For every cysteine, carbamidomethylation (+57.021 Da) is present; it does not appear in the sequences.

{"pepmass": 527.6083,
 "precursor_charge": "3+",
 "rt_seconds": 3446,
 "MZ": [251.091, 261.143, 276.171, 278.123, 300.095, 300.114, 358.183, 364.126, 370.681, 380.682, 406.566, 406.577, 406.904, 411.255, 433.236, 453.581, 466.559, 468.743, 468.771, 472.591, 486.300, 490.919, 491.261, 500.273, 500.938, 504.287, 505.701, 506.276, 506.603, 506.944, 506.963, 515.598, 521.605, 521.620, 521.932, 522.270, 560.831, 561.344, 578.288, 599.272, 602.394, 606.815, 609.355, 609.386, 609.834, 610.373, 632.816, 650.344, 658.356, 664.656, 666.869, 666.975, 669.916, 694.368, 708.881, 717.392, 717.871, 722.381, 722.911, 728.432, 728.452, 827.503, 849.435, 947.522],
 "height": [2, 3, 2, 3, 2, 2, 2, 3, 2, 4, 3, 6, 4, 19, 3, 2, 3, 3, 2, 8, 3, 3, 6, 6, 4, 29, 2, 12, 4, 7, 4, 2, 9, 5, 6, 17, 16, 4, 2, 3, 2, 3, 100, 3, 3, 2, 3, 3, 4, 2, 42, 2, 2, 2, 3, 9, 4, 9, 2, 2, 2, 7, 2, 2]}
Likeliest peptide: M(ox)TDPIADYLTRLR
Assignment confidence: 99%
Modifications: oxidation on M1
Calculated mass: 1579.8028 Da
Neutral mass: 1579.803 Da
Order not shown by the fragments: Y8-R13
Assignments: 609.355 [y(10)++], 666.869 [y(11)++], 504.287 [y(8)++], 411.255 [y(6)++], 560.831 [y(9)++], 506.276 [precursor-CH4SO+++], 521.605 [precursor-H2O+++], 717.392 [y(12)++], 521.932 [precursor-NH3+++], 658.356 [y(11)-NH3++], 708.881 [y(12)-NH3++], 468.771 [y(7)++]

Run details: Digest: trypsin. Data acquired on timsTOF Pro.